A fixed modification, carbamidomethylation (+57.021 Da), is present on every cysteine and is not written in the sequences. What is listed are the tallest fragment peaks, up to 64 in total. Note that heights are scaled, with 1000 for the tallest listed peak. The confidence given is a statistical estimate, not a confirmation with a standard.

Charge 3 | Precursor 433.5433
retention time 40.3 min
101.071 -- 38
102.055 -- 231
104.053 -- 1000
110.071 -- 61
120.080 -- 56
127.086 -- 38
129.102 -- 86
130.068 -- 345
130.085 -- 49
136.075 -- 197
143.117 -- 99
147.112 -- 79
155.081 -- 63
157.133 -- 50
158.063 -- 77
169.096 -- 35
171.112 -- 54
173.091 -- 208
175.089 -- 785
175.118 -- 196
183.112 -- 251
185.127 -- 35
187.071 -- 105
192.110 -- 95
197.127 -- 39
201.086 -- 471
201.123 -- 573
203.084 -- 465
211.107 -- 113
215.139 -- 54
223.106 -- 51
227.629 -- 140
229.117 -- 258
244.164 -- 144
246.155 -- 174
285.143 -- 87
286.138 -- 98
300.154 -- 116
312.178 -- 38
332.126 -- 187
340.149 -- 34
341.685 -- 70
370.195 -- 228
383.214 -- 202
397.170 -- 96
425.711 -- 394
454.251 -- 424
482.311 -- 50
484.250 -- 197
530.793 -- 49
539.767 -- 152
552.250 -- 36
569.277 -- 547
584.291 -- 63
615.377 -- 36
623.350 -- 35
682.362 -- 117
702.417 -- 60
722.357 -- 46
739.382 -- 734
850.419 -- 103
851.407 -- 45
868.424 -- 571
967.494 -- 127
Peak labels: y1+ +R 175.118 | y2+ +A 246.155 | y3+ +H 383.214 | y3++ 192.110 | y4+ +A 454.251 | y4++ 227.629 | y5+ +D 569.277 | y5++ 285.143 | y6+ +L 682.362 | y6++ 341.685 | y7+ +G 739.382 | y7++ 370.195 | y8+ +E 868.424 | y9+ +V 967.494 | y9++ 484.250 | y11++ +AE 584.291 | b2+ +MA 203.084 | b3+ +E 332.126 | y5-NH3+ 552.250 | y7-NH3+ 722.357 | y8-H2O+ 850.419 | y8-H2O++ 425.711 | y10-H2O++ 539.767 | a2+ 175.089 | GL-CO internal 143.117 | GL internal 171.112 | AE-CO internal 173.091 | EG internal 187.071 | AE internal 201.086 | EV-CO internal 201.123 | EV-H2O internal 211.107 | EV internal 229.117 | VEG internal 286.138 | AEV internal 300.154 | imm E 102.055 | imm M 104.053 | imm H 110.071
First choice: MAEVEGLDAHAR (near certain, 99%)
Molecular formula: C53H87N17O19S; Calculated mass: 1297.6085 Da; Mass error: -0.3 ppm; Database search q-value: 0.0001

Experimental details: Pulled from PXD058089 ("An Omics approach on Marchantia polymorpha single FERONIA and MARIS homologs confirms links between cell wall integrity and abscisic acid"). The sample analysed here came from Marchantia polymorpha. Sample details: run type: fraction series; material: thallus with rhizoids; pooled conditions: Tak-1, Tak-2, Mpfer-1, Mpmri-1; extract: strong cation exchange fractionation; fraction: SCX fraction 7. The digest was prepared with trypsin. MS instrument: Q Exactive Plus | fragmentation: HCD.